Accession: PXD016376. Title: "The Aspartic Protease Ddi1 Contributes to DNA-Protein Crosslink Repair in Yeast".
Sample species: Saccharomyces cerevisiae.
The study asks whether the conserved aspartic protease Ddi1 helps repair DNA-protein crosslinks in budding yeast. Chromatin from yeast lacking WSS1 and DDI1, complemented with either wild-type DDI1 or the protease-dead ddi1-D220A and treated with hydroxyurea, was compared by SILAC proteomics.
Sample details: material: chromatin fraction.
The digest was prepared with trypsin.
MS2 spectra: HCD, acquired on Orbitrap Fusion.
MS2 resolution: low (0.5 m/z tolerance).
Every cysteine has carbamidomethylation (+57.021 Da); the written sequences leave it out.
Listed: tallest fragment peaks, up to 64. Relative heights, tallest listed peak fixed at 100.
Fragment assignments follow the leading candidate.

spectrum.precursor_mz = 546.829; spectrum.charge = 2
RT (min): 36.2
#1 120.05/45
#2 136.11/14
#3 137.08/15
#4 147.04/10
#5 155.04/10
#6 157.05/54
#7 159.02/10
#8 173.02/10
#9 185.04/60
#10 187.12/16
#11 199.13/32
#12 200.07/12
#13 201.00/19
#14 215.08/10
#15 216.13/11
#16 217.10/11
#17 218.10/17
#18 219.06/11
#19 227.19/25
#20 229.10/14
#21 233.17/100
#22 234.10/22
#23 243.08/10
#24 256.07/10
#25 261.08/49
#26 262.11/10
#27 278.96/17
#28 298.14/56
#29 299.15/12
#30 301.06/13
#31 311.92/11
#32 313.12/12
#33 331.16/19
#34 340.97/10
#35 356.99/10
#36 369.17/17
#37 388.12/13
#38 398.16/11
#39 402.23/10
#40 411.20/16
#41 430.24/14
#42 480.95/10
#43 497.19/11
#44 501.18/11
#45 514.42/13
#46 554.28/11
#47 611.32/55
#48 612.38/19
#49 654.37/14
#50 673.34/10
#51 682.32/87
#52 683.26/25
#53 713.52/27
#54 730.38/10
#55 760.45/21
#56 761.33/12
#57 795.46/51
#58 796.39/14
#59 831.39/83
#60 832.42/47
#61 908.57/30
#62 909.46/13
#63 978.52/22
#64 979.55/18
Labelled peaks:
y1	155.04
y3	313.12
y5	497.19
y6	554.28
y7	611.32
y8	682.32
y9	795.46
y9^2	398.16
y10	908.57
b2	185.04
b3	298.14
b4	411.20
y1-18	137.08
a2	157.05
y7+i	612.38
y8+i	683.26
y9+i	796.39
y10+i	909.46
What it could be: {"AILLAGGPSTGK[Label:13C(6)15N(2)]": "very strong"}
Modifications: a heavy SILAC label on K12
Elemental formula: C42[13C]6H85N11[15N]2O15
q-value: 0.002
Species: Saccharomyces cerevisiae
Observed mass: 1091.643 Da